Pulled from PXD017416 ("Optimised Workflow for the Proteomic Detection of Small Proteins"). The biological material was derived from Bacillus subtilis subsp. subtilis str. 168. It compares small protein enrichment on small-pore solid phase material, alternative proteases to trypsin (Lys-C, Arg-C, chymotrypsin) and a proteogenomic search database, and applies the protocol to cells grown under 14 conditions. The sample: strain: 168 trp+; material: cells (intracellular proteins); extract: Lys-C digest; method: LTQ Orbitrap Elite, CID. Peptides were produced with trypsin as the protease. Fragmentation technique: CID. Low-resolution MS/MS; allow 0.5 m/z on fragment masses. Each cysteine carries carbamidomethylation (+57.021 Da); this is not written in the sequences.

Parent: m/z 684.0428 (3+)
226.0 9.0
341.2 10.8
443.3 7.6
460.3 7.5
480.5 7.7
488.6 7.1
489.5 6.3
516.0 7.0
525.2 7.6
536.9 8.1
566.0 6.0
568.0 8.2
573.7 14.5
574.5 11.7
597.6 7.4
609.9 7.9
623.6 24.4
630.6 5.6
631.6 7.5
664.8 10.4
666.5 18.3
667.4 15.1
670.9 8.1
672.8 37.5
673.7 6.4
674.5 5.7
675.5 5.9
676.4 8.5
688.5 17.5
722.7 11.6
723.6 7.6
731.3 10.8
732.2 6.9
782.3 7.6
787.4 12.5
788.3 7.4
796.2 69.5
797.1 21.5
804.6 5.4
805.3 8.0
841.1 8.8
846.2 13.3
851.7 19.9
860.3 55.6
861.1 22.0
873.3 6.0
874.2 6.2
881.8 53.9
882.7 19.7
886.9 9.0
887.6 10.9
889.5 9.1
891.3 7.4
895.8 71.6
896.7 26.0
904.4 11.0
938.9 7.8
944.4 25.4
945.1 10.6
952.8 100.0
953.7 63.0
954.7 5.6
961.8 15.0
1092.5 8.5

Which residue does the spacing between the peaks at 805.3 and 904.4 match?
A difference of 99.1 is observed; it matches valine (V), residue mass 99.1.

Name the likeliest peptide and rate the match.
NRVILSHRAVVESEQANK, 99%

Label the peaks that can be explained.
{"b17^2+": 952.8, "b16^2+": 895.8, "b14^2+": 796.2, "b15^2+": 860.3, "b11^2+": 623.6, "b10^2+ or b15^3+": 573.7, "b13-H2O^2+": 722.7, "y8": 904.4, "b13^2+": 731.3, "y15^2+": 841.1, "y6": 676.4, "y7": 805.3, "y4-NH3": 443.3, "y4": 460.3, "y12-H2O^2+": 675.5}

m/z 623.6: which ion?
That's b11^2+ at m/z 623.6, in other words the first 11 residues (NRVILSHRAVV), charge 2+.

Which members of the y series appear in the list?
y4, y6, y7, y8 and y15.